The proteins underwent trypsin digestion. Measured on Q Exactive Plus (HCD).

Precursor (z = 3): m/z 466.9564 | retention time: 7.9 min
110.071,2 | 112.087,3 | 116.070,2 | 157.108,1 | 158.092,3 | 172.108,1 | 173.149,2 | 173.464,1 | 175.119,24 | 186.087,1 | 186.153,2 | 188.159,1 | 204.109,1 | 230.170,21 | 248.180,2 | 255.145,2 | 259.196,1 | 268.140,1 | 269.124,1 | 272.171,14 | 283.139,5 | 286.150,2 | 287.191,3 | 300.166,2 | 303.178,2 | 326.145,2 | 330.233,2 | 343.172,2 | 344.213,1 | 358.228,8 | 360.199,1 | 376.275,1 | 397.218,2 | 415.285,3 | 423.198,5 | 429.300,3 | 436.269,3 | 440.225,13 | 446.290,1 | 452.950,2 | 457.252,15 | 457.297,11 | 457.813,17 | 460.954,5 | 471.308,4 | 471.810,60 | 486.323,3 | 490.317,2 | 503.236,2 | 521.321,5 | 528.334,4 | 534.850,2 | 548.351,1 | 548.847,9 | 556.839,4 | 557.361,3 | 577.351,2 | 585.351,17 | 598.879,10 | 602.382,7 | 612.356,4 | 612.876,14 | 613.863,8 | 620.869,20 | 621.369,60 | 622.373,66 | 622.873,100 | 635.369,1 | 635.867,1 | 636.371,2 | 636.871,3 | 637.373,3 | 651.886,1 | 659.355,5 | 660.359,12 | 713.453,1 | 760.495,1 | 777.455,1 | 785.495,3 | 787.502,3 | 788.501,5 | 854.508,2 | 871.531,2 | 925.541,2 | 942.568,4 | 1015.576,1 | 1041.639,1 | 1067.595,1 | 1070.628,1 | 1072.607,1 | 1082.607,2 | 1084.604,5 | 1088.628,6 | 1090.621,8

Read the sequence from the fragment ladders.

The precursor has m/z 466.9564 and charge 3+, which gives a neutral mass of 1397.847 Da.

y series (read from the C-terminus; start 19.018, water plus a proton):
y1 175.119: +156.101 = R
y2 303.178: +128.059 = Q
y3 360.199: +57.021 = G
y4 457.252: +97.053 = P
y6 871.531: +414.279 = a gap that may be G + K(+229.16) (this step gives no order)
y7 942.568: +71.037 = A
y8 1041.639: +99.071 = V
MH+ exceeds the last y ion by 357.22, corresponding to a gap that may be Q, or A + G, after taking off the terminal +229.16 (this step gives no order)

The b series goes from the N-terminus, and its starting value is a proton (1.007):
b1 287.191: +286.184 = G with the terminal +229.16
b2 358.228: +71.037 = A
b3 457.297: +99.069 = V
b4 528.334: +71.037 = A
b5 585.351: +57.017 = G

Between the cleavages of b 585.351 and y 457.252, by the precursor mass: 357.26 = K(+229.16)

Calculated mass 1397.851 Da; matched peptide [TMT6plex]-GAVAGK[TMT6plex]PGQR.

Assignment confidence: secure
Assignments:
y1 175.119
y2 303.178
y3 360.199
y4 457.252
y6 871.531
y6 2+ 436.269
y7 942.568
y8 1041.639
y8 2+ 521.321
y9 2+ 556.839
b1 287.191
b2 358.228
b3 457.297
b4 528.334
b5 585.351
b6 2+ 471.810
b8 2+ 548.847
b9 2+ 612.876
y1-H2O 157.108
y1-NH3 158.092
y2-NH3 286.150
y3-NH3 343.172
y4-NH3 440.225
y6-NH3 854.508
y7-NH3 925.541
a1 259.196
a2 330.233
a3 429.300
a5 557.361
precursor-H2O 3+ 460.954
int. PGQ 283.139
int. AGK[TMT6plex] 486.323
R-NH3 immonium 112.087
cleaved tag 230.170